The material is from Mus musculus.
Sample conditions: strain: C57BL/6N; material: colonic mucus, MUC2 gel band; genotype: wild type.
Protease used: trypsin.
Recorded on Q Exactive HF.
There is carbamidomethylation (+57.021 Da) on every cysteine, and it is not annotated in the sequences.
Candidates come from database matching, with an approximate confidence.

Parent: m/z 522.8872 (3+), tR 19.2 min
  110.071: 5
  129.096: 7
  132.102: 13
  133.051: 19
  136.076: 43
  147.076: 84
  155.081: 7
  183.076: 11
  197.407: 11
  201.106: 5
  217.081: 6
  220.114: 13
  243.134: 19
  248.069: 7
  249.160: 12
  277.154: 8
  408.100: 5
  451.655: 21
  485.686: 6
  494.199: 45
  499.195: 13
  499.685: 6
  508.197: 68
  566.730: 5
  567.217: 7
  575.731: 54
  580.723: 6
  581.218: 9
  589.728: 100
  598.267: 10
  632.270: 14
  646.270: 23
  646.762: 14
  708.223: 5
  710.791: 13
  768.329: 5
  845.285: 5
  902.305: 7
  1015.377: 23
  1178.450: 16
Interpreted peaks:
147.076 y2
248.069 b2
408.100 b3
708.223 b5
845.285 b6
902.305 b7
451.655 b7^2
508.197 b8^2
1178.450 b9
589.728 b9^2
646.270 b10^2
710.791 b11^2
499.195 b8-18^2
580.723 b9-18^2
243.134 internal LE
249.160 internal LY-28
277.154 internal LY
110.071 imm H
136.076 imm Y
Suggested sequence: CSCYHHGLYLEAG (confidence 0.99)
Elemental formula: C67H95N19O21S2
Precursor mass error: +0.4 ppm
Bonds covered: 9 of 12
Protein: Mucin-2 (Muc2, Q80Z19)
Residues: 716-728
Species: Mus musculus
Observed mass: 1565.640 Da
Cleavage: one end was not made by the enzyme
Order taken from the database: C1-S2, Y4-H5, A12-G13